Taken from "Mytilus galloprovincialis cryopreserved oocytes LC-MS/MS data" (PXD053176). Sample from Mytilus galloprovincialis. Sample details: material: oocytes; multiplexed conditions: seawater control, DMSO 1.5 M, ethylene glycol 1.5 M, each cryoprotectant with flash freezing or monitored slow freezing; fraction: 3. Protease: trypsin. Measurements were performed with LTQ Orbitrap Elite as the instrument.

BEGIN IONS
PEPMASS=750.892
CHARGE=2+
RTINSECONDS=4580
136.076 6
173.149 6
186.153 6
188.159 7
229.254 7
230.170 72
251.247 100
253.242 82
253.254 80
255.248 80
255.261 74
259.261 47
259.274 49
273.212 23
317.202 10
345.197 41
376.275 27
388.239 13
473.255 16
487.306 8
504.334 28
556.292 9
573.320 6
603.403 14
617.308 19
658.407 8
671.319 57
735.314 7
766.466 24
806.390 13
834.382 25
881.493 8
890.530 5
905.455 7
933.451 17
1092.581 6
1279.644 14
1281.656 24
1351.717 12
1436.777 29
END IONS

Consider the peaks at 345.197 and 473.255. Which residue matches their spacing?
Difference 128.058, in line with glutamine (Q) (residue mass 128.059).

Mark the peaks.
- 376.275: y1 +K[+229.1629]
- 504.334: y2 +Q
- 603.403: y3 +V
- 766.466: y4 +Y
- 881.493: y5 +D
- 345.197: b1 +[+229.1629]-D
- 473.255: b2 +Q
- 735.314: b4 +M[+15.9949]D
- 487.306: y2-NH3
- 1092.581: y7-CH4SO
- 556.292: b3-CH4SO
- 671.319: b4-CH4SO
- 834.382: b5-CH4SO
- 933.451: b6-CH4SO
- 317.202: a1
- 136.076: immonium Y
- 230.170: whole tag

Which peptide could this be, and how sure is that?
[+229.1629]-DQM[+15.9949]DYVQK[+229.1629]
Posterior probability: 99%

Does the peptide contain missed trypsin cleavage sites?
Zero.

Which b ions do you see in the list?
b1, b2 and b4.